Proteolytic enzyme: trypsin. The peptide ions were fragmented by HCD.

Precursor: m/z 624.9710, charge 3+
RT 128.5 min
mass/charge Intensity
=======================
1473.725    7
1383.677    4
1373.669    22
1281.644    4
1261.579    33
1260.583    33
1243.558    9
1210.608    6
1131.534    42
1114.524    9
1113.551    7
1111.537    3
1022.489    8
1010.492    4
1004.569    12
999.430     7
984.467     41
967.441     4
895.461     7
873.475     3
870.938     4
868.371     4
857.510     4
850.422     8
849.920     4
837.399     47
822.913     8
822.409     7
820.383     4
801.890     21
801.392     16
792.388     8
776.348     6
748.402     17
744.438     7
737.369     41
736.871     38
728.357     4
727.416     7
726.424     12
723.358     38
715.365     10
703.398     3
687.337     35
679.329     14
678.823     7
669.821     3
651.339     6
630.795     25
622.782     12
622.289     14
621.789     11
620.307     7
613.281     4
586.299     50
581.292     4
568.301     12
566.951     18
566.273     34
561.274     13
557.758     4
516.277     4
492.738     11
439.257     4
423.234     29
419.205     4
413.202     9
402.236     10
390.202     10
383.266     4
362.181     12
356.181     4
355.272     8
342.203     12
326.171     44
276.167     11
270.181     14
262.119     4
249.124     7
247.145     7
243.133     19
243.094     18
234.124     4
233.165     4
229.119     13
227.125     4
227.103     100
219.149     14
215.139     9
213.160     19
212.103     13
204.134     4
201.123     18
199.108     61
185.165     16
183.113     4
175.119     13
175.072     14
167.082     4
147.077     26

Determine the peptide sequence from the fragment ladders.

Precursor record: m/z 624.9710 | charge 3+ | neutral mass 1871.891 Da.

y ions: C-terminus first, starting mass water plus a proton (19.018):
y1 175.119: +156.101 = R
y2 276.167: +101.048 = T
y3 423.234: +147.067 = F
y4 586.299: +163.065 = Y
y5 723.358: +137.059 = H
y6 837.399: +114.041 = N
y7 984.467: +147.068 = F
y8 1131.534: +147.067 = F
y9 1260.583: +129.049 = E
y10 1373.669: +113.086 = L/I
Remaining mass between the last y ion and MH+: 499.23 = an open gap

Combined: (499.23 Da)LEFFNHYFTR. These steps give only the mass of each gap. L = Leu or Ile.

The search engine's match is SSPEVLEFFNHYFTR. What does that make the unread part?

- SSPEV: calculated 499.228, observed 499.23
Its calculated mass is 1871.884 Da, and the precursor gives 1871.891.

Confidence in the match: 99%
Ion assignments: 147.077 a2, 175.072 b2, 175.119 y1, 185.165 VL-CO internal, 199.108 PE-CO internal, 201.123 EV-CO internal, 213.160 VL internal, 215.139 LE-CO internal, 227.103 PE internal, 229.119 EV internal, 234.124 FN-CO internal, 243.133 LE internal, 249.124 FT internal, 262.119 FN internal, 276.167 y2, 326.171 PEV internal, 342.203 EVL internal, 362.181 y5++, 390.202 LEF internal, 413.202 SPEV internal, 419.205 y6++, 423.234 y3, 439.257 PEVL internal, 492.738 y7++, 557.758 y8-NH3++, 566.273 y8++, 566.951 y13+++, 568.301 PEVLE internal, 586.299 y4, 621.789 y9-H2O++, 622.289 y9-H2O++ 13C, 630.795 y9++, 678.823 y10-NH3++, 687.337 y10++, 715.365 PEVLEF internal, 723.358 y5, 728.357 y11-NH3++, 736.871 y11++, 737.369 y11++ 13C, 792.388 y12-H2O++, 801.392 y12++, 801.890 y12++ 13C, 820.383 y6-NH3, 837.399 y6, 849.920 y13++, 967.441 y7-NH3, 984.467 y7, 1131.534 y8, 1243.558 y9-NH3, 1260.583 y9, 1261.579 y9 13C, 1373.669 y10